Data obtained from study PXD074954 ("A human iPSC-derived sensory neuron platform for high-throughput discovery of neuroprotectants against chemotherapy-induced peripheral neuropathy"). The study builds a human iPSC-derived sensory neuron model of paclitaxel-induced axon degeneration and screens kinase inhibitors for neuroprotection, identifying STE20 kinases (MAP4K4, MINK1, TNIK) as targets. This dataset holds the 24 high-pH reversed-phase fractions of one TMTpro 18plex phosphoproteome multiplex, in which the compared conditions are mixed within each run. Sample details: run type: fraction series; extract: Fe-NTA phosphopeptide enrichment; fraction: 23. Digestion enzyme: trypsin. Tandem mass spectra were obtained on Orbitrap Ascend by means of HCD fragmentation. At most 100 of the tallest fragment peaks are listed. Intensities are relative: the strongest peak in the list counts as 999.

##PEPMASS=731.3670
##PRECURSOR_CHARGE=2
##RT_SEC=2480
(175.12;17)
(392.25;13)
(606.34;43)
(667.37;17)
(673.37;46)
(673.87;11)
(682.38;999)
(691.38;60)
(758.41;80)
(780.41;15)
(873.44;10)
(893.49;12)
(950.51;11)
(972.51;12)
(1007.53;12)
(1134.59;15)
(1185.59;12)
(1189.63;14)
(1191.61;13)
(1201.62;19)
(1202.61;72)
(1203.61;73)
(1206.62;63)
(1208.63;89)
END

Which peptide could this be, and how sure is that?
[TMTpro]-SVDSSLGGLS[Phospho]R - 0.99

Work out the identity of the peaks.
175.12 y1 | 392.25 b1 | 606.34 b3 | 682.38 precursor-98(2+) | 758.41 y8-98 | 780.41 b5 | 873.44 y9-98 | 893.49 b6 | 950.51 b7 | 972.51 y10-98 | 1007.53 b8